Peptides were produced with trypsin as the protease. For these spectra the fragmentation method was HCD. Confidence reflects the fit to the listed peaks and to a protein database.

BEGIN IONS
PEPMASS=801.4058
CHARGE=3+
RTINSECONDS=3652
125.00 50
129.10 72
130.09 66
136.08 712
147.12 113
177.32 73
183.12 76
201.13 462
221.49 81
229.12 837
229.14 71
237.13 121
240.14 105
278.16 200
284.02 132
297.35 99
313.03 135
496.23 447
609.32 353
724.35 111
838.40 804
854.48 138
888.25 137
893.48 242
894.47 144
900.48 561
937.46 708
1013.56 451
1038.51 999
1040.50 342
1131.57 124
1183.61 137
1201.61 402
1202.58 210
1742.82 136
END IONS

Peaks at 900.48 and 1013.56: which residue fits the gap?
The observed gap, 113.08, agrees with the residue mass of leucine or isoleucine (L/I), 113.08.

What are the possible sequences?
VEVEKESVLSTYTVNDLSMMK
Est. probability: 99%
Next best: none close

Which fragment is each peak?
129.10 y1-18, 130.09 y1-17, 136.08 immonium Y, 147.12 y1, 201.13 a2, 229.12 b2, 278.16 y2, 496.23 y4, 609.32 y5, 724.35 y6, 838.40 y7, 900.48 b8, 937.46 y8, 1013.56 b9, 1038.51 y9, 1201.61 p^2

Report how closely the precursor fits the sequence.
We calculate m/z 801.3992, so the error is +8.3 ppm.